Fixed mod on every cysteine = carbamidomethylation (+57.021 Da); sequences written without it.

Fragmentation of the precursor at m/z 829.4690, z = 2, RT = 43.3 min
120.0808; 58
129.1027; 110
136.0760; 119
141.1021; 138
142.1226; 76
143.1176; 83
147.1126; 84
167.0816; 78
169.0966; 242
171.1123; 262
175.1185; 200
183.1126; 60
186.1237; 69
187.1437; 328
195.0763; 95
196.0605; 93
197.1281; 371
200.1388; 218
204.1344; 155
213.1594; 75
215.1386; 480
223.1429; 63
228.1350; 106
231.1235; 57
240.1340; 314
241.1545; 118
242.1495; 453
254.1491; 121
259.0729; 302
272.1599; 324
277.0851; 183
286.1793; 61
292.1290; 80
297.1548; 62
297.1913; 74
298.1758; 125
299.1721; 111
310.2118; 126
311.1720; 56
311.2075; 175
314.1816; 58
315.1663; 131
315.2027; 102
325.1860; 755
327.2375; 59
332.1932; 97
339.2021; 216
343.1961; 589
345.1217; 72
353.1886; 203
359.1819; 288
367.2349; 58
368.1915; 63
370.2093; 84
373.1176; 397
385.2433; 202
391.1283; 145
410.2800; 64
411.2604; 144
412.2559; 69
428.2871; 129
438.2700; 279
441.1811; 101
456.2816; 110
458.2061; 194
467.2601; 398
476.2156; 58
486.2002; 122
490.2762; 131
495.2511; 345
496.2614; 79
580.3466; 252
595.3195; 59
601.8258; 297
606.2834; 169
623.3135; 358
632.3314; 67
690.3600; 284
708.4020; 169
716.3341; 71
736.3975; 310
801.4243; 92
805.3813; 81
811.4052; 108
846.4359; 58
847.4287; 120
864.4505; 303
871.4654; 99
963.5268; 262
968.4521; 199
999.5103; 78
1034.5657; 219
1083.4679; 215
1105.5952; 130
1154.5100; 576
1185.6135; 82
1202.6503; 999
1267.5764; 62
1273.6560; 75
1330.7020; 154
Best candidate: LTIGAPAAVQIQYQGK 0.99
Modified residues: none; Elemental formula: C75H124N20O22; Bonds covered: 14 of 15; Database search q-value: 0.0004; Precursor neutral mass: 1656.923 Da
Peaks accounted for: y1-H2O 129.1027; imm(Y) 136.0760; y1 147.1126; y2-H2O 186.1237; a2 187.1437; b2-H2O 197.1281; y2 204.1344; b2 215.1386; internal-APA 240.1340; internal-IGA 242.1495; internal-TIG-H2O 254.1491; internal-TIG 272.1599; internal-GAPA 297.1548; internal-AVQ 299.1721; b3-H2O 310.2118; internal-APAA 311.1720; y3-H2O 314.1816; y3-NH3 315.1663; y3 332.1932; internal-IGAP 339.2021; internal-TIGA 343.1961; b4-H2O 367.2349; internal-QIQ 370.2093; b4 385.2433; internal-AVQI 412.2559; a5 428.2871; b5-H2O 438.2700; b5 456.2816; internal-PAAVQ 467.2601; y4 495.2511; internal-PAAVQI 580.3466; y11^2 601.8258; y5-NH3 606.2834; y5 623.3135; y6 736.3975; y7-NH3 847.4287; y7 864.4505; y8 963.5268; y9 1034.5657; y10 1105.5952; y11-NH3 1185.6135; y11 1202.6503; y13 1330.7020

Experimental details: For digestion, trypsin was used. Data were collected with HCD fragmentation on Q Exactive.